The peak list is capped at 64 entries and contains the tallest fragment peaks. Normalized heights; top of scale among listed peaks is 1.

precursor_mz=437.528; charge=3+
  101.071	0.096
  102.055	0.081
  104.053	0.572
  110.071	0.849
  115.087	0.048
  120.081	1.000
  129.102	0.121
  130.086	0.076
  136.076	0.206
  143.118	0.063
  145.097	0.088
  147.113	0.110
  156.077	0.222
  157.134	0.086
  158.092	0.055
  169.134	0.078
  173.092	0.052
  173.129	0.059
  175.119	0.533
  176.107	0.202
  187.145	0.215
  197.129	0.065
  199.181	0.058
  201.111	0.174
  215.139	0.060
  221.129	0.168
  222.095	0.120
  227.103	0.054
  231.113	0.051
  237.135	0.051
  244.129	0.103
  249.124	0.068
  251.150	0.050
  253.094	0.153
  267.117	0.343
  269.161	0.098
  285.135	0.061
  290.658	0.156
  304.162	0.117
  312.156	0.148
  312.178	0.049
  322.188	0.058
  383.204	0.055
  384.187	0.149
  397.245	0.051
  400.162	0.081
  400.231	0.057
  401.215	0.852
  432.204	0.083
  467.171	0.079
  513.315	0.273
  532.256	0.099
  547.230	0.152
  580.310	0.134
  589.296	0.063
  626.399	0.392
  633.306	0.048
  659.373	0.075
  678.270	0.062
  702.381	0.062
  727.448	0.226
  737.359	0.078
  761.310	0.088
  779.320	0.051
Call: FFHDMTMPER (0.99)
Theoretical neutral mass: 1309.5584 Da
Bonds covered: 7 of 9
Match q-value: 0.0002
Measured neutral mass: 1309.562 Da
Residues the ladder does not order: F1-H3
Fragment assignments: 175.119 -> y1, 304.162 -> y2, 401.215 -> y3, 201.111 -> y3++, 532.256 -> y4, 633.306 -> y5, 432.204 -> b3, 547.230 -> b4, 678.270 -> b5, 779.320 -> b6, 158.092 -> y1-NH3, 383.204 -> y3-H2O, 384.187 -> y3-NH3, 761.310 -> b6-H2O, 227.103 -> int(PE), 253.094 -> int(HD), 285.135 -> int(FH), 400.162 -> int(FHD), 102.055 -> imm. E, 104.053 -> imm. M, 110.071 -> imm. H, 120.081 -> imm. F

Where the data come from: The proteins were cleaved with trypsin. Acquired with HCD fragmentation.